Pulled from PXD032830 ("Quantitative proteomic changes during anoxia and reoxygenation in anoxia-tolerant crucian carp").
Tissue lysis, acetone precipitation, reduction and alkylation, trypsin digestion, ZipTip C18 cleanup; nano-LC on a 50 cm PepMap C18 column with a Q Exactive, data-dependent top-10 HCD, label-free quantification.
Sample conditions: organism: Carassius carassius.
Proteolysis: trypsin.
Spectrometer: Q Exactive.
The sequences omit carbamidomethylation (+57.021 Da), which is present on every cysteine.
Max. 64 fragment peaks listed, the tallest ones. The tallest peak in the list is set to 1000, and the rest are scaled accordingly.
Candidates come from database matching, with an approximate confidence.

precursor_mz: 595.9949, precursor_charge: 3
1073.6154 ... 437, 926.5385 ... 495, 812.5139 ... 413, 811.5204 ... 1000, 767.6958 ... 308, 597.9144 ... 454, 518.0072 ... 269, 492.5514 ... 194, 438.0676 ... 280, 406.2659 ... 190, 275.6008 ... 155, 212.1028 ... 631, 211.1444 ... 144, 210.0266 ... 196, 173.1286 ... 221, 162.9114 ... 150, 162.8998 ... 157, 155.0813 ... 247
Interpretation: GPGIMGSIFDGIQRPLK - high, 90%
PTMs: none
Monoisotopic mass: 1784.9607 Da
Share of listed intensity explained: 53%
Backbone bonds with an ion: 5 of 16
Neutral mass: 1784.963 Da
Cleavage: one end was not made by the enzyme
Order taken from the database: G1-P2, I4-I8, G11-K17
Matched peaks:
155.0813  b2
211.1444  internal-PL
212.1028  b3
406.2659  y7 2+
811.5204  y7
926.5385  y8
1073.6154  y9